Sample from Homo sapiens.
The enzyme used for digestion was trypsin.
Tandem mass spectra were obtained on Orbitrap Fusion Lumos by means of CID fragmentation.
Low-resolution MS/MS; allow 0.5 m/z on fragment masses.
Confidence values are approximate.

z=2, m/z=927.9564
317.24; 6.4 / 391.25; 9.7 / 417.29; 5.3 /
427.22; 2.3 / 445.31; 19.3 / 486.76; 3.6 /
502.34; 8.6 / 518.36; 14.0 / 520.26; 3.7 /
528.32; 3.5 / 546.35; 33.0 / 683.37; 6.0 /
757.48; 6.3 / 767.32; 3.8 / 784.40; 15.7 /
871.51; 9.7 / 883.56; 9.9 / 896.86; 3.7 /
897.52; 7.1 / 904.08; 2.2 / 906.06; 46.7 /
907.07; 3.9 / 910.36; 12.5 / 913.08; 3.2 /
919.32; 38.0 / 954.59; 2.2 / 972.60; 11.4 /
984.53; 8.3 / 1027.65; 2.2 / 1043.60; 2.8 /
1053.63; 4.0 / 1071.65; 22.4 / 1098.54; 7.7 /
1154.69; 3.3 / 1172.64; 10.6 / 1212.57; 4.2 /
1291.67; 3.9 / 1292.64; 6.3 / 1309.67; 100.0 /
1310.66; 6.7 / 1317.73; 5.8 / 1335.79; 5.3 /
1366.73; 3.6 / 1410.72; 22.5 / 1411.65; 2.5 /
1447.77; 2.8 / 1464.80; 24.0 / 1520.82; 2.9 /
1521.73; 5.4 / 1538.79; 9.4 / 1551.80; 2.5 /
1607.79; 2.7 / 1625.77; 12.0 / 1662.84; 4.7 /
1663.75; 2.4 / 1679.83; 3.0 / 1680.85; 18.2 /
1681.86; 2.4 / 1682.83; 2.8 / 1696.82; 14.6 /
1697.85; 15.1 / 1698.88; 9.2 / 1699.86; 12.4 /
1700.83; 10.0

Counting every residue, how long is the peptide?
14 residues.

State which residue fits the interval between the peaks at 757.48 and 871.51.
The two peaks differ by 114.03; this matches asparagine (N), residue mass 114.04.

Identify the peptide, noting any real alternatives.
- [+229.1629]-SQTPNNTVTYESER (99%)

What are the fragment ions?
391.25 is y3 +SER; 520.26 is y4 +E; 683.37 is y5 +Y; 784.40 is y6 +T; 883.56 is y7 +V; 984.53 is y8 +T; 1098.54 is y9 +N; 1212.57 is y10 +N; 1309.67 is y11 +P; 1410.72 is y12 +T; 1538.79 is y13 +Q; 317.24 is b1 +[+229.1629]-S; 445.31 is b2 +Q; 546.35 is b3 +T; 757.48 is b5 +PN; 871.51 is b6 +N; 972.60 is b7 +T; 1071.65 is b8 +V; 1172.64 is b9 +T; 1335.79 is b10 +Y; 1464.80 is b11 +E; 1551.80 is b12 +S; 1680.85 is b13 +E; 502.34 is y4-H2O; 767.32 is y6-NH3; 1291.67 is y11-H2O; 1292.64 is y11-NH3; 1520.82 is y13-H2O; 1521.73 is y13-NH3; 427.22 is b2-H2O; 528.32 is b3-H2O; 954.59 is b7-H2O; 1053.63 is b8-H2O; 1154.69 is b9-H2O; 1317.73 is b10-H2O; 1447.77 is b11-NH3; 1662.84 is b13-H2O; 417.29 is a2; 518.36 is a3; 1043.60 is a8; 919.32 is precursor-H2O²⁺; 1310.66 is y11+i; 1411.65 is y12+i; 1681.86 is b13+i

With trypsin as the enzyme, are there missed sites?
Zero.

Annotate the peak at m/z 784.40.
The peak at m/z 784.40 is assigned to y6, which represents the last 6 residues (TYESER), charge 1+.

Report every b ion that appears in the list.
b1, b2, b3, b5, b6, b7, b8, b9, b10, b11, b12 and b13.